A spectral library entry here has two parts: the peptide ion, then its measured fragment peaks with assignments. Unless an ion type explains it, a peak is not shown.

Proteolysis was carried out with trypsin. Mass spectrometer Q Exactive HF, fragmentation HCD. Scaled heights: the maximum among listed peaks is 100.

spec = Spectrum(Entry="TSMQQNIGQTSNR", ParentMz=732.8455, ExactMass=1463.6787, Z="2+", peaks=[(161.09,7.5,"a2"),(171.08,3.6,"b2-18"),(175.12,8.2,"y1"),(189.09,11.7,"b2"),(243.11,3.0,"internal QN"),(257.12,8.1,"internal QQ"),(260.11,15.2,"internal MQ"),(289.16,6.1,"y2"),(302.12,10.8,"b3-18"),(376.19,10.3,"y3"),(448.19,5.9,"b4"),(477.24,18.5,"y4"),(564.28,9.6,"y10-18(2+)"),(576.25,5.0,"b5"),(605.30,9.8,"y5"),(644.32,3.3,"y6-18"),(645.29,8.8,"y6-17"),(662.32,100.0,"y6"),(673.27,7.3,"b6-17"),(775.40,28.8,"y7"),(872.42,5.1,"y8-17"),(889.45,49.4,"y8"),(1000.48,13.8,"y9-17"),(1017.51,46.1,"y9"),(1128.54,13.1,"y10-17"),(1145.56,19.8,"y10")])
Probability correct: 0.99